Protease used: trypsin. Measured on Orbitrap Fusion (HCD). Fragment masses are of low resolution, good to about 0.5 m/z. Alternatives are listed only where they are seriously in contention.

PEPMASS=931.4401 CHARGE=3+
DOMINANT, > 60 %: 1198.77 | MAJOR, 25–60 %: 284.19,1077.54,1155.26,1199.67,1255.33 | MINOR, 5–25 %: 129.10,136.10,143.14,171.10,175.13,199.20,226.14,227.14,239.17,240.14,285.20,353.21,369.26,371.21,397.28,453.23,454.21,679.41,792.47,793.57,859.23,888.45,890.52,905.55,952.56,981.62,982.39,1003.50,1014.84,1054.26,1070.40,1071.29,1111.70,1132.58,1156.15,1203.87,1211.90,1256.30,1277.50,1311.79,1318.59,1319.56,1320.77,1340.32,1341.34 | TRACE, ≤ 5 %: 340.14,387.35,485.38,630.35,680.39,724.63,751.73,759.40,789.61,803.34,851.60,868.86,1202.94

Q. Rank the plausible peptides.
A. LGLLSSDADCEIEKWEDEENEIVR (prob. 99%)

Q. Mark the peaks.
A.
- 175.13: y1
- 387.35: y3
- 630.35: y5
- 759.40: y6
- 888.45: y7
- 1003.50: y8
- 1132.58: y9
- 1318.59: y10
- 1054.26: y17^2+
- 1111.70: y18^2+
- 1155.26: y19^2+
- 1198.77: y20^2+
- 1255.33: y21^2+
- 1311.79: y22^2+
- 1340.32: y23^2+
- 171.10: b2
- 284.19: b3
- 397.28: b4
- 199.20: b4^2+
- 143.14: a2
- 369.26: y3-H2O or a4
- 1319.56: y10 iso1

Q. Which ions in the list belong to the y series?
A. y1, y3, y5, y6, y7, y8, y9, y10, y17, y18, y19, y20, y21, y22 and y23.

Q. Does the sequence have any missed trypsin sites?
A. The count is 1, after K14.